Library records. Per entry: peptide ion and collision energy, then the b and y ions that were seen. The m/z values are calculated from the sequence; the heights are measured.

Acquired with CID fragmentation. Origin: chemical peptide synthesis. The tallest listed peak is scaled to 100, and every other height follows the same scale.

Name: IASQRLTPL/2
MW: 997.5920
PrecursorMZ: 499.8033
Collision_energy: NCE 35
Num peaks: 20
185.128 4 b2
229.155 80 y2
272.160 1 b3
300.197 1 y5 2+
330.202 6 y3
335.206 1 b6 2+
385.730 4 b7 2+
400.219 2 b4
407.743 7 y7 2+
434.256 49 b8 2+
443.261 20 y8 2+
443.286 20 y4
556.320 3 b5
599.388 4 y5
669.404 8 b6
727.446 2 y6
770.452 100 b7
814.478 15 y7
867.505 5 b8
885.515 5 y8

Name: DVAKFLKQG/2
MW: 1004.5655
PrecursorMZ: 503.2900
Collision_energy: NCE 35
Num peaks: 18
204.098 28 y2
215.103 20 b2
223.142 1 y4 2+
281.155 6 b5 2+
286.140 15 b3
332.193 23 y3
360.724 11 y6 2+
401.745 8 b7 2+
414.235 10 b4
445.777 78 y8 2+
465.774 100 b8 2+
561.303 18 b5
592.345 42 y5
674.387 63 b6
720.440 24 y6
791.477 34 y7
802.482 78 b7
890.546 1 y8

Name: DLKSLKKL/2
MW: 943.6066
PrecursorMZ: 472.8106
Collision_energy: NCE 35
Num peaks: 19
229.118 4 b2
251.192 1 y4 2+
260.197 14 y2
279.168 1 b5 2+
294.708 1 y5 2+
343.216 1 b6 2+
357.213 4 b3
358.755 27 y6 2+
388.292 4 y3
407.263 63 b7 2+
415.297 100 y7 2+
444.245 5 b4
501.376 3 y4
557.329 10 b5
588.408 31 y5
685.424 15 b6
716.503 17 y6
813.519 4 b7
829.587 1 y7

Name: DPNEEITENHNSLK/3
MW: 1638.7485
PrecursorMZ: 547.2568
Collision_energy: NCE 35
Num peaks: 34
174.118 1 y3 2+
213.087 6 b2
231.140 1 y4 2+
260.197 1 y2
299.669 1 y5 2+
327.130 3 b3
347.229 2 y3
356.690 12 y6 2+
421.212 6 y7 2+
456.173 11 b4
461.272 5 y4
471.736 57 y8 2+
528.278 38 y9 2+
585.215 8 b5
590.249 1 b10 2+
592.799 61 y10 2+
598.331 4 y5
647.271 1 b11 2+
657.320 42 y11 2+
690.787 3 b12 2+
698.299 5 b6
712.374 5 y6
714.342 100 y12 2+
747.329 5 b13 2+
762.868 4 y13 2+
799.347 1 b7
841.416 3 y7
928.389 1 b8
942.464 4 y8
1042.432 1 b9
1055.548 1 y9
1179.491 1 b10
1184.591 1 y10
1380.566 1 b12